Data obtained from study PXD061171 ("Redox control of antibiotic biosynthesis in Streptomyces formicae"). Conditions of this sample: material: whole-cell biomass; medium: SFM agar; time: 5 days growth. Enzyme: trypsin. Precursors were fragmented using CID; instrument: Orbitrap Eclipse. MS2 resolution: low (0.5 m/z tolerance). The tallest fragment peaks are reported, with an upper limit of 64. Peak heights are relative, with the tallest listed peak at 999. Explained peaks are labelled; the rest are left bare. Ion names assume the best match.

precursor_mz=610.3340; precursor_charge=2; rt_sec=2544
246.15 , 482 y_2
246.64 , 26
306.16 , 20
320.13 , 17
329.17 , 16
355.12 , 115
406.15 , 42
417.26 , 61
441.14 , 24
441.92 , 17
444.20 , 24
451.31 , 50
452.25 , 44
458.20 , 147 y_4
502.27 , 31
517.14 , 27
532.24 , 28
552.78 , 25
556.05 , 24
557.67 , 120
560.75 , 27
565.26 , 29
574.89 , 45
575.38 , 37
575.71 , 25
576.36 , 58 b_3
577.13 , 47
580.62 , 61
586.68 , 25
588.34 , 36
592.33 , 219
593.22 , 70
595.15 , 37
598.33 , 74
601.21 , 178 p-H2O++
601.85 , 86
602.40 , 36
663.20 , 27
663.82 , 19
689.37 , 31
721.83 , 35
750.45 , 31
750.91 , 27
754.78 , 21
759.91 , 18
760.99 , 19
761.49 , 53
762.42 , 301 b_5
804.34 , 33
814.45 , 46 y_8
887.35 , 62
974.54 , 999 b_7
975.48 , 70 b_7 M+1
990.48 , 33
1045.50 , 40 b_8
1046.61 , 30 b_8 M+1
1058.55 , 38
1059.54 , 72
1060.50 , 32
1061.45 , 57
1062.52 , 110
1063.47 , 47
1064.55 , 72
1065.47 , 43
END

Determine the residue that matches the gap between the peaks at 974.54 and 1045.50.
Observed difference: 70.96. Matching residue: alanine (A). Residue mass: 71.04.

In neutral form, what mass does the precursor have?
That works out to 1218.653 Da: (m/z − 1.00728) × 2.

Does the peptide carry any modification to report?
Yes, it carries a TMTpro tag on the N-terminus.

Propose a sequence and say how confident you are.
[TMTpro]-TGLGEPDAR
Posterior probability: 90%
Competing matches: none in contention